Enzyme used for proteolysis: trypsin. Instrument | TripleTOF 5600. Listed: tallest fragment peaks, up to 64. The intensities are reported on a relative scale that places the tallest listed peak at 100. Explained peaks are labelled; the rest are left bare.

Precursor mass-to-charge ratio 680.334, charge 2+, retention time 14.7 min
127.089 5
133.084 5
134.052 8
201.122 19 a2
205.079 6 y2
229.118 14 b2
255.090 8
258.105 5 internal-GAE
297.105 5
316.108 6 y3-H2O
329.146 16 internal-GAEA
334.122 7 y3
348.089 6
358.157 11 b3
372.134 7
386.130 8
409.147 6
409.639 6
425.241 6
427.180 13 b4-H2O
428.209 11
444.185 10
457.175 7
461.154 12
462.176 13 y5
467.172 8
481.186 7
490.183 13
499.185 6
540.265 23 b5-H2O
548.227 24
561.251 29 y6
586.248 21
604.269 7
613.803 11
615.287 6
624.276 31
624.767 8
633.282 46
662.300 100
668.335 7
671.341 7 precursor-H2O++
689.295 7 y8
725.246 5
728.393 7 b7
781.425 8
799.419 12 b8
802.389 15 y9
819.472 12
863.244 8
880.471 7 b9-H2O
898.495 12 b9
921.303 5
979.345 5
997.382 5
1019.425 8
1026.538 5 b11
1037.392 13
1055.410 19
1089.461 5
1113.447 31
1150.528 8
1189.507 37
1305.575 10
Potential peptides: {"DIESILGAVGAEAD": "99%"}
Calculated mass: 1358.6565 Da | Neutral mass: 1358.653 Da | Termini: one end was not made by the enzyme